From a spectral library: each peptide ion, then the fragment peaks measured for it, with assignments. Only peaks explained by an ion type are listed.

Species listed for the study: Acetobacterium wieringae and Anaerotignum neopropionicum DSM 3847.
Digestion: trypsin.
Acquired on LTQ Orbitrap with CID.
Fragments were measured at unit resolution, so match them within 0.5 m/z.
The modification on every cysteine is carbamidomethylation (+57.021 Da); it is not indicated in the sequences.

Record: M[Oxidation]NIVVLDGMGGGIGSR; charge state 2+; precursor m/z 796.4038
245.12 198 b2-17 or y2-17
319.16 206 y3
457.18 142 b4-17
489.34 147 y5
556.30 272 b5-17
603.51 592 y7
669.48 585 b6-17
716.33 160 y8-18
791.35 173 y9
906.37 638 y10
907.39 168 y10 isotope
972.53 186 b9-17
989.53 255 b9
1019.59 948 y11
1118.51 700 y12
1217.75 999 y13
1330.60 319 y14 or b14
Posterior probability: 99%